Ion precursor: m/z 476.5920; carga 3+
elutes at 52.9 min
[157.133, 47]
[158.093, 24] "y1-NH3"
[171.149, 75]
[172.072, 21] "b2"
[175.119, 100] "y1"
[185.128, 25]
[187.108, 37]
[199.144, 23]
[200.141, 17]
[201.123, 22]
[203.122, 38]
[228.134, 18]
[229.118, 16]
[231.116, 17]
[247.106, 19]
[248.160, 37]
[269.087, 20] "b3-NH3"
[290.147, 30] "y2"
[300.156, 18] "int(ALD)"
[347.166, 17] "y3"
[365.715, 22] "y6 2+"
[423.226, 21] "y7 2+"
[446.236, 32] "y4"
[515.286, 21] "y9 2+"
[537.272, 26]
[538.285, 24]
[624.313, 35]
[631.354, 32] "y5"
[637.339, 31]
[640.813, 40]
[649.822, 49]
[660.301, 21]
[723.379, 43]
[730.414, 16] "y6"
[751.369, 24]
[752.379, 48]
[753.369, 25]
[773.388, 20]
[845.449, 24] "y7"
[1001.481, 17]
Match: GNNIALDVK[Carbamidomethyl]VGDR - good
Elemental formula: C59H102N20O21
Monoisotopic mass: 1426.7528 Da
Mass error: +0.9 ppm
Explained intensity: 33%
Cleavages seen: 9 of 12
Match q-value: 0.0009
From protein: Co-chaperonin GroES (groES, Q1LQS5)
Protein's organism: Cupriavidus metallidurans
Measured neutral mass: 1426.754 Da

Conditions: Taxonomy: Cupriavidus metallidurans CH34. enzyme=trypsin. Which instrument and fragmentation? Orbitrap Exploris 480 and HCD.